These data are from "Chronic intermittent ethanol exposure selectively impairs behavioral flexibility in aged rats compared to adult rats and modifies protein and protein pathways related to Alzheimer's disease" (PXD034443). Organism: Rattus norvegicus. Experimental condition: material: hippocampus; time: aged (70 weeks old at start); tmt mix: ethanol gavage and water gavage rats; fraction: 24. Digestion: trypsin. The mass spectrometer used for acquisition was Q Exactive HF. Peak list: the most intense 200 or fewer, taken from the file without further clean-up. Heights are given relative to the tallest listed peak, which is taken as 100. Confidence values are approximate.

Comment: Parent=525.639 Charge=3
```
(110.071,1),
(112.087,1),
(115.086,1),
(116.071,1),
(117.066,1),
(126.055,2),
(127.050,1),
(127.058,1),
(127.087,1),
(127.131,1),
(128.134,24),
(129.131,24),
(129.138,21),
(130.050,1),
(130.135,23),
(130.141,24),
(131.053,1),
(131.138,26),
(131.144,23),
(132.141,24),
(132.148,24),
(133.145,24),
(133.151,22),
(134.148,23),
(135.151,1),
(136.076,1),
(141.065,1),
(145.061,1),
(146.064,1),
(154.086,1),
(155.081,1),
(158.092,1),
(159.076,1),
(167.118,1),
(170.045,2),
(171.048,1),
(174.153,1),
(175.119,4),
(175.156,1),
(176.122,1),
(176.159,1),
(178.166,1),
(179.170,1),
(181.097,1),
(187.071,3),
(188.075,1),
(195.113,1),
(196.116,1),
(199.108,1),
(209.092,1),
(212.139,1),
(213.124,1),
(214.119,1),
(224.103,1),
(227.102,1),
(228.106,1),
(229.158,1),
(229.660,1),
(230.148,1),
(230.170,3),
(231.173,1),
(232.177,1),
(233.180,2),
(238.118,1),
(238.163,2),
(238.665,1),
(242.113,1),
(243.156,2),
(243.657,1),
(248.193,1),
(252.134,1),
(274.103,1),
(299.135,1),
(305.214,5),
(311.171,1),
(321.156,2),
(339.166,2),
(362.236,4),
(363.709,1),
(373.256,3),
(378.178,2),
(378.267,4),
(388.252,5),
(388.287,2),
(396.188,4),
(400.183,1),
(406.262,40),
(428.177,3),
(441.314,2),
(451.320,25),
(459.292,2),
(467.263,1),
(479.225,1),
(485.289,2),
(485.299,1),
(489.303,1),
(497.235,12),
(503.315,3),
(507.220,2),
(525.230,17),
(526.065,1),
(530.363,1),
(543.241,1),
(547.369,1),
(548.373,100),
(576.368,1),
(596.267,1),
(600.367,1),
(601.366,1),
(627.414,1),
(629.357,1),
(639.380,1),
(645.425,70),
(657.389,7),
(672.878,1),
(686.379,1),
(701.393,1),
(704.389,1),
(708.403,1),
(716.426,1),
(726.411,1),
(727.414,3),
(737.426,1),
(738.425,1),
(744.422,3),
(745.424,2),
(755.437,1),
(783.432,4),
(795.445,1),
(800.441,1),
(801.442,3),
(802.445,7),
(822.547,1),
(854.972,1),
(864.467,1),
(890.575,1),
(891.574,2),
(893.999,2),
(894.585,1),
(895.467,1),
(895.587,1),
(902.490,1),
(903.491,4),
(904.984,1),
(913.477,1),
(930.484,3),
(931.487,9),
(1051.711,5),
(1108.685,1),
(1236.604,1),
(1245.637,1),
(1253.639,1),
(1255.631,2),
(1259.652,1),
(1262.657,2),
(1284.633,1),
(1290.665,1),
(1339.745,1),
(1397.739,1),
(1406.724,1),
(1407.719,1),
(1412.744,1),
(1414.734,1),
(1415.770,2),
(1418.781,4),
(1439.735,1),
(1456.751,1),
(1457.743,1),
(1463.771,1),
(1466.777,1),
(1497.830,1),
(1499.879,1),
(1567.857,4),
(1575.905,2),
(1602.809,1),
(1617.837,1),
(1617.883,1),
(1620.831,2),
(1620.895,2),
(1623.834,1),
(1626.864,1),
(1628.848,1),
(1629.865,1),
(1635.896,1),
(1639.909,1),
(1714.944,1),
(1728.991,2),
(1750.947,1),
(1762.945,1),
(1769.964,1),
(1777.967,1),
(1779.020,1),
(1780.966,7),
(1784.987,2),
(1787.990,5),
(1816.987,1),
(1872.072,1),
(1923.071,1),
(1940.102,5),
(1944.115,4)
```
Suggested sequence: (+304.21)-TPPGSGEPPK(+304.21)
Assignment confidence: 99%
Formula: C58[13C]14H117N13[15N]4O21
Calculated monoisotopic mass: 1573.8961 Da
Cleavages seen: 9 of 9
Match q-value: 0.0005
Fragment annotation:
y2 548.373
y3 645.425
b1 406.262
reporter 131.138
y1 451.320
reporter 128.134
reporter 132.148
reporter 129.131
reporter 130.141
reporter 132.141
reporter 133.145
reporter 134.148
reporter 130.135
reporter 131.144
reporter 133.151
reporter 129.138
int PPGSGE 525.230
b4 657.389
intact tag 305.214
b6-H2O 783.432
int PPGSG 396.188
a1 378.267
b6 801.442
b7 930.484
int PGSGE 428.177
int GE 187.071
b2 503.315
b5 744.422
b5 isotope 745.424
int PPGS 339.166
int PPG 252.134
int PGSG 299.135
a7 902.490
int GS 145.061
int PP 195.113
int EP 227.102
int SGE 274.103
b3 600.367
a5 716.426
int PP-CO 167.118
y3-H2O 627.414
int PGS 242.113
int PG 155.081
b3 isotope 601.366
int EP-H2O 209.092
reporter 135.151
b2-H2O 485.299
y2-H2O 530.363
int PGS-H2O 224.103
int GE-CO 159.076
int GE isotope 188.075
int GS-CO 117.066
b5-H2O 726.411
int EP-CO 199.108
int GS-H2O 127.050
b4-H2O 639.380
int EP isotope 228.106
reporter 127.131
int PP isotope 196.116
int PG-CO 127.087
int GS isotope 146.064